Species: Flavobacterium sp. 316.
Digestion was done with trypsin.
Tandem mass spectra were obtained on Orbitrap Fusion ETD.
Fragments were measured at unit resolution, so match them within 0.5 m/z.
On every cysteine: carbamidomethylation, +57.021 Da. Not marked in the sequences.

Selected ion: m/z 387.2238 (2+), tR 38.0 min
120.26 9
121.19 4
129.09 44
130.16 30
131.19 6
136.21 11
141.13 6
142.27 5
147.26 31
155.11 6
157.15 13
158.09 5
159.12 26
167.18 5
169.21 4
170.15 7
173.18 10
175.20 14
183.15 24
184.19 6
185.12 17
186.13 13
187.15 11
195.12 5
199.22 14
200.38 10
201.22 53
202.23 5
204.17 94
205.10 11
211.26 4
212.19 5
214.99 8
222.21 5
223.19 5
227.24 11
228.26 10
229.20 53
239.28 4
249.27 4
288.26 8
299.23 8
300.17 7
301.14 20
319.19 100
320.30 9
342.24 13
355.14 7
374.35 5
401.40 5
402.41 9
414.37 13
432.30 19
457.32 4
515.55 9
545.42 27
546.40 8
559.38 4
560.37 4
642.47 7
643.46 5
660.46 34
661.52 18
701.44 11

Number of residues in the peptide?
It has 7 residues.

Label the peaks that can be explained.
319.19 y3, 204.17 y2, 201.22 a2, 229.20 b2, 129.09 y1-18, 660.46 y6, 147.26 y1, 545.42 y5, 432.30 y4, 661.52 y6 isotope, 342.24 b3, 546.40 y5 isotope, 642.47 y6-18, 211.26 b2-18

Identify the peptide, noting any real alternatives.
IDLIDGK
Estimated confidence: 0.99

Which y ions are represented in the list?
y1, y2, y3, y4, y5 and y6.